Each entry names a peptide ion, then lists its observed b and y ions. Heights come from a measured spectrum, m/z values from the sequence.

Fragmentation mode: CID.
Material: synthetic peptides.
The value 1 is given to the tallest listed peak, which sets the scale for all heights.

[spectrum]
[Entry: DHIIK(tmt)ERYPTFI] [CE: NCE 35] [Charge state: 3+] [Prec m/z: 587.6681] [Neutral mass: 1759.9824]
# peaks
253.093 0.22 <b2>
279.170 0.13 <y2>
366.177 0.22 <b3>
418.763 0.08 <b5(2+)>
463.243 0.01 <y7(2+)>
477.271 0.11 <y4>
479.261 0.08 <b4>
483.285 0.07 <b6(2+)>
561.335 0.32 <b7(2+)>
640.334 0.10 <y5>
641.871 0.29 <y8(2+)>
642.867 0.40 <b8(2+)>
691.393 0.04 <b9(2+)>
698.414 0.79 <y9(2+)>
741.917 0.83 <b10(2+)>
754.956 0.88 <y10(2+)>
796.435 0.04 <y6>
815.451 1.00 <b11(2+)>
925.478 0.07 <y7>

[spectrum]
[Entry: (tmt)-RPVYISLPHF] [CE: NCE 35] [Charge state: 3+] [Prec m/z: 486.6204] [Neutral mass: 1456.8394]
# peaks
166.086 0.01 <y1>
303.145 0.04 <y2>
373.232 0.01 <b4(2+)>
386.271 0.02 <b1>
400.198 0.05 <y3>
429.774 0.01 <b5(2+)>
473.290 0.17 <b6(2+)>
529.832 1.00 <b7(2+)>
578.358 0.42 <b8(2+)>
600.314 0.02 <y5>
646.887 0.14 <b9(2+)>
945.572 0.02 <b6>
1058.656 0.02 <b7>

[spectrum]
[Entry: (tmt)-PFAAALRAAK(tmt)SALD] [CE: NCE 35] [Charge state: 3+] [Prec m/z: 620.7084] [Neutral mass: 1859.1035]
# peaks
247.129 0.06 <y2>
327.223 0.06 <b1>
417.250 0.06 <y6(2+)>
452.769 0.06 <y7(2+)>
474.291 0.39 <b2>
478.798 0.61 <b7(2+)>
514.316 0.56 <b8(2+)>
530.819 0.39 <y8(2+)>
545.328 0.94 <b3>
549.835 0.28 <b9(2+)>
587.361 0.33 <y9(2+)>
658.398 0.44 <y11(2+)>
687.403 1.00 <b5>
693.917 0.50 <y12(2+)>
728.464 0.33 <b10(2+)>
762.456 0.33 <y5>
767.451 0.72 <y13(2+)>
771.980 0.39 <b11(2+)>
800.487 0.33 <b6>
807.498 0.61 <b12(2+)>
833.493 0.39 <y6>
904.530 0.61 <y7>
1098.662 0.06 <b9>

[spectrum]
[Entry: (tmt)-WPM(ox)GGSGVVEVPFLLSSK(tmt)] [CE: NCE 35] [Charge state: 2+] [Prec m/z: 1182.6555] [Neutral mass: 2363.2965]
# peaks
416.250 0.17 <b1>
463.308 0.04 <y2>
550.340 0.17 <y3>
663.424 0.08 <y4>
776.508 0.08 <y5>
975.034 0.21 <y17(2+)>
1017.503 0.08 <b8>
1020.629 1.00 <y7>
1116.571 0.04 <b9>
1119.698 0.25 <y8>
1245.614 0.12 <b10>
1248.740 0.21 <y9>
1344.682 0.21 <b11>
1347.808 0.21 <y10>
1503.898 0.08 <y12>
1704.973 0.04 <y15>
1949.062 0.12 <y17>

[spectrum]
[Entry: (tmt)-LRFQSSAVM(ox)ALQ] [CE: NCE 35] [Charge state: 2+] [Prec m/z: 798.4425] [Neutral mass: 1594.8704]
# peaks
260.160 0.02 <y2>
510.295 0.05 <b7(2+)>
559.830 0.12 <b8(2+)>
633.347 0.40 <b9(2+)>
668.866 0.85 <b10(2+)>
725.408 1.00 <b11(2+)>
774.482 0.05 <b4>
948.546 0.02 <b6>
1019.584 0.08 <b7>
1118.652 0.18 <b8>
1253.631 0.02 <y11>
1265.687 0.05 <b9>
1336.724 0.05 <b10>
1449.809 0.08 <b11>

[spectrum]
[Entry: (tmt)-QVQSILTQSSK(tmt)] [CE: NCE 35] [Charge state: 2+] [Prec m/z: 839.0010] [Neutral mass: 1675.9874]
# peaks
358.229 0.65 <b1>
376.276 0.27 <y1>
457.297 0.48 <b2>
463.308 0.27 <y2>
550.340 0.59 <y3>
585.356 0.51 <b3>
660.390 0.05 <y10(2+)>
672.388 0.47 <b4>
678.398 0.41 <y4>
779.446 0.80 <y5>
785.472 0.67 <b5>
892.530 1.00 <y6>
898.556 0.62 <b6>
999.604 0.25 <b7>
1005.614 0.27 <y7>
1092.646 0.56 <y8>
1127.662 0.22 <b8>
1214.694 0.14 <b9>
1220.705 0.57 <y9>
1301.726 0.09 <b10>
1319.773 0.54 <y10>

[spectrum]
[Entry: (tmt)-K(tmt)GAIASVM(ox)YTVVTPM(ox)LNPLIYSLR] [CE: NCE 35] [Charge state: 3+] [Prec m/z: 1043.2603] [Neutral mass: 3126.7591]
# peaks
375.235 0.02 <y3>
493.824 0.02 <b6(2+)>
538.298 0.10 <y4>
543.358 0.03 <b7(2+)>
616.875 0.08 <b8(2+)>
618.344 0.01 <y10(2+)>
651.382 0.03 <y5>
666.871 0.18 <y11(2+)>
698.407 0.09 <b9(2+)>
715.487 0.03 <b3>
717.395 0.10 <y12(2+)>
748.931 0.17 <b10(2+)>
766.929 0.05 <y13(2+)>
798.465 0.38 <b11(2+)>
816.463 0.07 <y14(2+)>
828.571 0.01 <b4>
847.999 0.72 <b12(2+)>
861.519 0.14 <y7>
866.987 0.08 <y15(2+)>
898.523 1.00 <b13(2+)>
899.608 0.03 <b5>
947.050 0.01 <b14(2+)>
948.519 0.02 <y16(2+)>
975.562 0.09 <y8>
986.640 0.02 <b6>
1020.567 0.11 <b15(2+)>
1022.036 0.30 <y17(2+)>
1077.109 0.04 <b16(2+)>
1085.708 0.02 <b7>
1088.646 0.05 <y9>
1134.131 0.13 <b17(2+)>
1232.744 0.01 <b8>
1235.682 0.02 <y10>
1239.199 0.08 <b19(2+)>
1295.741 0.20 <b20(2+)>
1332.734 0.75 <y11>
1377.273 0.06 <b21(2+)>
1395.807 0.02 <b9>
1420.789 0.02 <b22(2+)>
1433.782 0.42 <y12>
1477.331 0.03 <b23(2+)>
1496.855 0.02 <b10>
1532.850 0.30 <y13>
1595.923 0.04 <b11>
1631.919 0.05 <y14>
1694.992 0.06 <b12>
1732.967 0.02 <y15>
1796.039 0.06 <b13>

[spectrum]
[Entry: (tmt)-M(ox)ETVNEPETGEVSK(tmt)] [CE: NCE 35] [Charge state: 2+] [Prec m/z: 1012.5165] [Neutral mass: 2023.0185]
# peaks
376.276 0.16 <y1>
377.206 0.10 <b1>
463.308 0.27 <y2>
489.769 0.01 <y7(2+)>
506.248 0.06 <b2>
538.295 0.01 <y8(2+)>
562.376 0.30 <y3>
607.296 0.16 <b3>
659.838 0.01 <y10(2+)>
691.419 0.07 <y4>
706.364 0.25 <b4>
748.440 0.22 <y5>
820.407 0.16 <b5>
824.417 0.01 <y13(2+)>
849.488 0.41 <y6>
949.450 0.49 <b6>
978.531 0.02 <y7>
1075.583 1.00 <y8>
1175.545 0.02 <b8>
1204.626 0.13 <y9>
1276.593 0.01 <b9>
1318.669 0.19 <y10>
1417.737 0.06 <y11>
1462.657 0.01 <b11>
1518.785 0.06 <y12>
1561.725 0.05 <b12>
1647.828 0.04 <y13>
1648.757 0.08 <b13>

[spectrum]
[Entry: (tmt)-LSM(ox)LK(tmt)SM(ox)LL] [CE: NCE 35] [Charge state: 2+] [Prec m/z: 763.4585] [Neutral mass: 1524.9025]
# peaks
343.254 0.28 <b1>
430.286 0.12 <b2>
479.253 0.02 <y4>
524.335 0.31 <b5(2+)>
567.852 0.19 <b6(2+)>
577.322 0.35 <b3>
592.335 0.02 <y8(2+)>
641.369 0.32 <b7(2+)>
690.406 0.36 <b4>
697.911 1.00 <b8(2+)>
836.511 0.13 <y5>
949.595 0.08 <y6>
1047.664 0.06 <b5>
1096.631 0.04 <y7>
1134.696 0.01 <b6>
1183.663 0.20 <y8>

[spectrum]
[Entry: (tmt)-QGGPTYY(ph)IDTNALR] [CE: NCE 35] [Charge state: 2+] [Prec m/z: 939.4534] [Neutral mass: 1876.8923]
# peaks
288.203 0.02 <y2>
358.229 0.14 <b1>
359.240 0.07 <y3>
415.250 0.14 <b2>
472.272 0.15 <b3>
473.283 0.10 <y4>
569.324 0.02 <b4>
574.331 1.00 <y5>
655.295 0.01 <y10(2+)>
670.372 0.10 <b5>
689.358 0.12 <y6>
703.821 0.02 <y11(2+)>
802.442 0.09 <y7>
833.435 0.13 <b6>
1045.471 0.10 <y8>
1076.465 0.10 <b7>
1189.549 0.11 <b8>
1208.535 0.08 <y9>
1304.576 0.84 <b9>
1309.582 0.03 <y10>
1405.624 0.07 <b10>
1406.635 0.16 <y11>
1463.657 0.10 <y12>
1519.667 0.04 <b11>
1520.678 0.24 <y13>
1590.704 0.06 <b12>
1703.788 0.09 <b13>

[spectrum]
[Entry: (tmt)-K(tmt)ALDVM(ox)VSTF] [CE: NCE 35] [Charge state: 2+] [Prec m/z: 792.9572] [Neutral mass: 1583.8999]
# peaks
267.134 0.02 <y2>
354.166 0.01 <y3>
493.326 0.33 <b5(2+)>
566.844 0.97 <b6(2+)>
587.428 0.09 <b1>
600.270 0.03 <y5>
616.378 1.00 <b7(2+)>
658.465 0.04 <b2>
659.894 0.56 <b8(2+)>
699.338 0.04 <y6>
710.418 0.28 <b9(2+)>
771.549 0.09 <b3>
886.576 0.35 <b4>
985.645 0.20 <b5>
1132.680 0.11 <b6>
1231.748 0.08 <b7>
1318.781 0.03 <b8>